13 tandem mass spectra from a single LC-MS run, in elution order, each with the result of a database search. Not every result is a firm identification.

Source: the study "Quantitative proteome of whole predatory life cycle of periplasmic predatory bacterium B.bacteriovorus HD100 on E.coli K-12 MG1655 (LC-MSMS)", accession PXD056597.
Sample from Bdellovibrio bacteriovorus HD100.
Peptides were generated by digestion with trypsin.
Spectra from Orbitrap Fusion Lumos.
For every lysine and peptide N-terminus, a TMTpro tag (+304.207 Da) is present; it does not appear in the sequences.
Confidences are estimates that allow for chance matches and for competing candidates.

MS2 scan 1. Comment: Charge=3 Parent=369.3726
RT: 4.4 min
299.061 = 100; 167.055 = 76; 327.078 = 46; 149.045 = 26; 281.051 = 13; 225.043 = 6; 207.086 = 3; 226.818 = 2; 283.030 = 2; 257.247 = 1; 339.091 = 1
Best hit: none found

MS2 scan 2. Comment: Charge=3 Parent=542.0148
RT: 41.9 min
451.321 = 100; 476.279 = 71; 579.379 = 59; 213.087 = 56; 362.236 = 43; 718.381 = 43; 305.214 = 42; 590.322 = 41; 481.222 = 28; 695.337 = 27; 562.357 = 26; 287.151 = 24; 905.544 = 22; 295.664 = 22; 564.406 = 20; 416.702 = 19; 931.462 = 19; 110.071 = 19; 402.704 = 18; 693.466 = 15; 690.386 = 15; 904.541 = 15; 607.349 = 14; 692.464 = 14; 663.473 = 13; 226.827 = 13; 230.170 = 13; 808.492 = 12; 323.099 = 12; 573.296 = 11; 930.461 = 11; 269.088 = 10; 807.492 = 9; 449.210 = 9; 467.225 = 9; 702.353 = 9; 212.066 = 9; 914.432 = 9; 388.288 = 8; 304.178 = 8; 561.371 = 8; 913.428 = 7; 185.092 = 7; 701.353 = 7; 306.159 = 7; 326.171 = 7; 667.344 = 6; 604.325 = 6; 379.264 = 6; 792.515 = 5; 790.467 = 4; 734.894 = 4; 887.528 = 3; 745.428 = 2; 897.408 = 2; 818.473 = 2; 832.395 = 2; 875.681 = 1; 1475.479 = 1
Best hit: no reliable match

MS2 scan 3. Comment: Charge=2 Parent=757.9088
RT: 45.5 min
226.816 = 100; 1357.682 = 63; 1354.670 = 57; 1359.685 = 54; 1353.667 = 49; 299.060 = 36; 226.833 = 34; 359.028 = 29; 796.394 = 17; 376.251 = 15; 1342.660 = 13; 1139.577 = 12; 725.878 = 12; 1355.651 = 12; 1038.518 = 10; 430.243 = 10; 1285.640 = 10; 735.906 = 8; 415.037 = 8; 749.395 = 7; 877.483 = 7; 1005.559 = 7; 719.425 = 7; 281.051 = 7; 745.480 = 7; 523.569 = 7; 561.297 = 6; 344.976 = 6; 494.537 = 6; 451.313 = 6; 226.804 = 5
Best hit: ATLESAQYTAR 85% or none of these 15%
Fragment assignments:
796.394: y7
376.251: b1
1139.577: y10
1038.518: y9
749.395: prec-NH3²⁺
877.483: b6
1005.559: b7
719.425: b4

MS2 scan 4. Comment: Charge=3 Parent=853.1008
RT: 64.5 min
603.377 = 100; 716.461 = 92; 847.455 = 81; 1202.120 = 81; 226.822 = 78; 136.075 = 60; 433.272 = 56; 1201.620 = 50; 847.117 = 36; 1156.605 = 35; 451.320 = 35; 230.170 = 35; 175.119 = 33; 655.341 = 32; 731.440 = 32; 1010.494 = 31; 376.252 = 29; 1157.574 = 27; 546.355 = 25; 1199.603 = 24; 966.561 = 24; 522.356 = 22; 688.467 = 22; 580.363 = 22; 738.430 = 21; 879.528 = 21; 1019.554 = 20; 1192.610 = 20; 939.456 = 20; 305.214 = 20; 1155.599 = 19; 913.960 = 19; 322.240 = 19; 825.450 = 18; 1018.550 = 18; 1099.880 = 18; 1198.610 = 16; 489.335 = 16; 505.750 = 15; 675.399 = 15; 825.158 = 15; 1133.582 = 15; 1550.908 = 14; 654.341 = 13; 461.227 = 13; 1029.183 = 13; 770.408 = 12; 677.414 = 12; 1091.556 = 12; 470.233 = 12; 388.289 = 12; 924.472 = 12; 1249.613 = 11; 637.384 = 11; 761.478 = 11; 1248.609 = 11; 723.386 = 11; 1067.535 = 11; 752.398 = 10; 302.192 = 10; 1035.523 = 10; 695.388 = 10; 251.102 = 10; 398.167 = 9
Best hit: SETTTDAFYLGNNTTDAK 90%
Fragment assignments:
136.075: Y immonium
451.320: y1
1010.494: b7
1157.574: b8
522.356: y2
738.430: y4
939.456: b6
305.214: tag ion
637.384: y3
723.386: b4
695.388: a4

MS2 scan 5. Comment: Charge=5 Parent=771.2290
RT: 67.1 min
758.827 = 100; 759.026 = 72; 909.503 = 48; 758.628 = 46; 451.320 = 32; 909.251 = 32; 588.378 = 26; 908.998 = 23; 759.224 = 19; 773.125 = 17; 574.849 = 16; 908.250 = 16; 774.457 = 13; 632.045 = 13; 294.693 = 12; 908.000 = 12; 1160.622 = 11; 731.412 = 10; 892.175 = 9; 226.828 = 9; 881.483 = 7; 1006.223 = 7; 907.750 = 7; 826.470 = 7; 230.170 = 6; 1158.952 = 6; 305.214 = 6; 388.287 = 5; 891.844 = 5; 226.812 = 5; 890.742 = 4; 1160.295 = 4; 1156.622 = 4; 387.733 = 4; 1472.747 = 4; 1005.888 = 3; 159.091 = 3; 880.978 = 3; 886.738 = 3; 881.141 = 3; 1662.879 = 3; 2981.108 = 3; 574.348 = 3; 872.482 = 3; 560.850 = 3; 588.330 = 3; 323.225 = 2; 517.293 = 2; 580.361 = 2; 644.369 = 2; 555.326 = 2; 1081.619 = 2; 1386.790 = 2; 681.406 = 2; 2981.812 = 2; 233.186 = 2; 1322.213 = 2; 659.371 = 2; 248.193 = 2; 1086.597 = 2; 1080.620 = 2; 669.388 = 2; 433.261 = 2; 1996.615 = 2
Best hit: unidentified

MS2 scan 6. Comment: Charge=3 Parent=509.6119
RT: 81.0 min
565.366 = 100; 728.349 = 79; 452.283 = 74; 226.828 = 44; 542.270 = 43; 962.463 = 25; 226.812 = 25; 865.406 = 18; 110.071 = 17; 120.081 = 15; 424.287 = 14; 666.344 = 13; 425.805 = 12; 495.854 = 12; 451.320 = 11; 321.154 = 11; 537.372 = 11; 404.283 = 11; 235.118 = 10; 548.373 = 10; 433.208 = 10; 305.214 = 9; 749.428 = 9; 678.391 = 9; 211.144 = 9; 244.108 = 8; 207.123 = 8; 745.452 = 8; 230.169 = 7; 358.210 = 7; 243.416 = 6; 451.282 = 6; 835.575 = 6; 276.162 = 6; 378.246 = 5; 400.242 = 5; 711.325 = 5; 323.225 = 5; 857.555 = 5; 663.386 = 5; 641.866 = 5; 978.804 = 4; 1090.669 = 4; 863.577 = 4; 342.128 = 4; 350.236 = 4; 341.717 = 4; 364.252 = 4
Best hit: FLPHWGFYR 90%
Fragment assignments:
565.366: b2
728.349: y5
452.283: b1
542.270: y4
962.463: y7
865.406: y6
110.071: H immonium
120.081: F immonium
424.287: a1
321.154: y2-NH3
537.372: a2
235.118: int. PH
433.208: y6²⁺
305.214: tag ion
211.144: int. LP
244.108: int. WG
207.123: int. PH-CO
400.242: b4²⁺
711.325: y5-NH3

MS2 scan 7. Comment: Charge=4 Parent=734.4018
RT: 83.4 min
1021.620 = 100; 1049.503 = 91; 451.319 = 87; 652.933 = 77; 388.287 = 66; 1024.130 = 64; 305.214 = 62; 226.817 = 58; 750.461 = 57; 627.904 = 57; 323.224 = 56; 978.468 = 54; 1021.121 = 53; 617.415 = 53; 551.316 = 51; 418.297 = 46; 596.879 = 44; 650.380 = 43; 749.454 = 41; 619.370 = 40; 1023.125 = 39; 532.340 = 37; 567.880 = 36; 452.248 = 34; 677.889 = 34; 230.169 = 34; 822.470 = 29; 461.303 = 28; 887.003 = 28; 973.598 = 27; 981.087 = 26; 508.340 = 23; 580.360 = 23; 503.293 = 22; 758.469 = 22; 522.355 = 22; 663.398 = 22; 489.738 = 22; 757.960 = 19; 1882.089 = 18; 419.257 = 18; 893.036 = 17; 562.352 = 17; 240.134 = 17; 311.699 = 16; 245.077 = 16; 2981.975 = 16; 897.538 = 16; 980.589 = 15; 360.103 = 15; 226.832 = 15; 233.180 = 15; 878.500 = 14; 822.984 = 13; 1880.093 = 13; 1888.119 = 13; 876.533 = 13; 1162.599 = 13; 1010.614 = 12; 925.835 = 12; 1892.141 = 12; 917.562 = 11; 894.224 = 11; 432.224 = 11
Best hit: NLSDEDAIEEFLKENQK 99%
Fragment assignments:
1049.503: b7
451.319: y1
305.214: tag ion
978.468: b6
749.454: y7-NH3²⁺
619.370: b3
532.340: b2
822.470: y4
887.003: y9²⁺
758.469: y7²⁺+i
757.960: y7²⁺
419.257: b1
562.352: y2-NH3
360.103: int. DED
1162.599: b8

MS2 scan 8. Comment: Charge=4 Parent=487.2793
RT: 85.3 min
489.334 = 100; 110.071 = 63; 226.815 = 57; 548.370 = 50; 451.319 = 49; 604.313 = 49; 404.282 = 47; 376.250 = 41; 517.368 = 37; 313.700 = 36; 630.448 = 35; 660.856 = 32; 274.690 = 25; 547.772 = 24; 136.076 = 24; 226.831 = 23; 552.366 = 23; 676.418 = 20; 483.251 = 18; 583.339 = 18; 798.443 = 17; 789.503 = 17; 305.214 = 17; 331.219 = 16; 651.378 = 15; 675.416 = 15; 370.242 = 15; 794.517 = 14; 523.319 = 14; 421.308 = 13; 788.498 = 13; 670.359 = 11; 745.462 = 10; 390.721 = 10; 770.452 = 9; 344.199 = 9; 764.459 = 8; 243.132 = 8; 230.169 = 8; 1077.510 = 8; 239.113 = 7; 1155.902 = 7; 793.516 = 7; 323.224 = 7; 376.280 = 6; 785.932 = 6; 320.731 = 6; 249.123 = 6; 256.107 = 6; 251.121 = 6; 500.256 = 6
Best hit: ALHLLEFMGLADRR 99%
Fragment assignments:
489.334: b2
110.071: H immonium
604.313: y10²⁺
376.250: b1
313.700: b3²⁺
660.856: y11²⁺
547.772: y9²⁺
483.251: y8²⁺
305.214: tag ion
331.219: y2
370.242: b4²⁺
670.359: y6-NH3
344.199: y6²⁺
1077.510: y9-NH3
785.932: y13²⁺
500.256: y4-NH3

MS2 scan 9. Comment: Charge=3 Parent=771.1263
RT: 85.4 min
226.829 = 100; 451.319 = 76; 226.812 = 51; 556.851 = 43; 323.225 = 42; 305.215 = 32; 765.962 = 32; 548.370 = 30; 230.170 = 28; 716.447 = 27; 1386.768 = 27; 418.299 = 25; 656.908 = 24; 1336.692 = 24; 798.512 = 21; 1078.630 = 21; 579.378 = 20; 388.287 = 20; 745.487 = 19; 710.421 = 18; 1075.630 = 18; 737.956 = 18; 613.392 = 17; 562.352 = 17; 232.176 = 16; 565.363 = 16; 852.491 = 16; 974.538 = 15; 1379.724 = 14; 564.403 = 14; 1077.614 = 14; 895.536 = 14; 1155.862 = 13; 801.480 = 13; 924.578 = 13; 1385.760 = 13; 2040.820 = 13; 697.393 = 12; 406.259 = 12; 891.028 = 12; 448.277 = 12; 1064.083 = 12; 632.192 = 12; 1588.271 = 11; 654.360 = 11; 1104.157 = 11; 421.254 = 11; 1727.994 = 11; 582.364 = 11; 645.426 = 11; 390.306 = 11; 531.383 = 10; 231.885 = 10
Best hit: KFLDLSFAAMQK 99%
Fragment assignments:
451.319: y1
556.851: b4²⁺
305.215: tag ion
765.962: b8²⁺
656.908: b6²⁺
579.378: y2
710.421: y3
613.392: b5²⁺
562.352: y2-NH3
852.491: y5
801.480: b9²⁺

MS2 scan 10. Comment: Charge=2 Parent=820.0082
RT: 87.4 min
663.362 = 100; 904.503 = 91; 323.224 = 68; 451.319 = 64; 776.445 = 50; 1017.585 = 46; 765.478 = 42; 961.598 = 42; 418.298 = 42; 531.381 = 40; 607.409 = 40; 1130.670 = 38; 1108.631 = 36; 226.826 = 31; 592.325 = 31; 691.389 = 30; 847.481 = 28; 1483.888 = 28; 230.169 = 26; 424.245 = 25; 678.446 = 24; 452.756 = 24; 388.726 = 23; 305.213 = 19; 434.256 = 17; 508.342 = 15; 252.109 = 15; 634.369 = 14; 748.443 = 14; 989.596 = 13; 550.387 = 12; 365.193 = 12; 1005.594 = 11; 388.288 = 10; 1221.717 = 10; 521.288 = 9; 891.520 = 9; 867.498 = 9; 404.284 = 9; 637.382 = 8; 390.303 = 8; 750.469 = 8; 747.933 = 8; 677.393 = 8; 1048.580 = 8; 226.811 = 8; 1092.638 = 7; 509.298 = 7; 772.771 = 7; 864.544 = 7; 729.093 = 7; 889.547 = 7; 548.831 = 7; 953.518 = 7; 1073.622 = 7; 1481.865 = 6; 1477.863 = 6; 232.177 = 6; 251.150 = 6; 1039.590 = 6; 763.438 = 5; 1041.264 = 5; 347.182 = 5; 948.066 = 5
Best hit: LLPNFLEGK 80% or none of these 20%
Fragment assignments:
451.319: y1
418.298: b1
531.381: b2
1108.631: y7
305.213: tag ion
508.342: y2
1221.717: y8
637.382: y3
390.303: a1
750.469: y4
889.547: b5

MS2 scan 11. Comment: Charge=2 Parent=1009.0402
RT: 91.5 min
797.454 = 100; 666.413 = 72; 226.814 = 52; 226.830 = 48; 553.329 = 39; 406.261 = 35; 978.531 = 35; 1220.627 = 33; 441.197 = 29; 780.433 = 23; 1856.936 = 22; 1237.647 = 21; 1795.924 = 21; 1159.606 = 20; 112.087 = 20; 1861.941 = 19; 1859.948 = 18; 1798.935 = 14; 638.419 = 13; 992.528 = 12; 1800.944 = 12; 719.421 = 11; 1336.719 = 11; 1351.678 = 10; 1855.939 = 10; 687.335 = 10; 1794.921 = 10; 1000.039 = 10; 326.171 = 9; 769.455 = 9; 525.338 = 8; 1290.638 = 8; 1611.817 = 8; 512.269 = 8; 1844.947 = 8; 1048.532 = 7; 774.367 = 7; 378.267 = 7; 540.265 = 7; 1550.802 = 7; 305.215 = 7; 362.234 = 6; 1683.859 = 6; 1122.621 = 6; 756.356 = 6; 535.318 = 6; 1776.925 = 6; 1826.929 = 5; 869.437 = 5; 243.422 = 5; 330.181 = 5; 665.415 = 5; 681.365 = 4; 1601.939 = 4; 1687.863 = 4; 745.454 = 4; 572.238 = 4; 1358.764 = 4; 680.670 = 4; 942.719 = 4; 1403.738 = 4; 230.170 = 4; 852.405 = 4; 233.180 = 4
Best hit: none found

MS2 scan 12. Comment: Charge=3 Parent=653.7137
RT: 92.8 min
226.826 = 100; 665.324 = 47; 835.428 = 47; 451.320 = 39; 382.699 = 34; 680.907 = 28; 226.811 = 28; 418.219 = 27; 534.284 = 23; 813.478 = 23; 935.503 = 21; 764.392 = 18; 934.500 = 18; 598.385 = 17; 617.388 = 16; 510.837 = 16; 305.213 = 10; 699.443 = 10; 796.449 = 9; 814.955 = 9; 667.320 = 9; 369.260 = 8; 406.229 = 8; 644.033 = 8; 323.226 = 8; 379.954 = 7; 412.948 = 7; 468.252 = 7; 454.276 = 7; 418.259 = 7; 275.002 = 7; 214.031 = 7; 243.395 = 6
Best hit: DNMVAVLVNTFK 99%
Fragment assignments:
665.324: b3
835.428: b5
451.320: y1
534.284: b2
813.478: y4
764.392: b4
934.500: b6
598.385: y2
305.213: tag ion
796.449: y4-NH3

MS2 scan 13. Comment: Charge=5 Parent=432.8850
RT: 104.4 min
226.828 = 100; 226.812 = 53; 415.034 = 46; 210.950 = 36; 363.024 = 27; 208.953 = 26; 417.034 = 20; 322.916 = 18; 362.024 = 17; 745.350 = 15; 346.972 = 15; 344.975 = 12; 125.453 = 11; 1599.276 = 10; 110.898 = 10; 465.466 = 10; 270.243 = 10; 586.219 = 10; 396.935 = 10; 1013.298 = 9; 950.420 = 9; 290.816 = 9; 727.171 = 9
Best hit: no confident match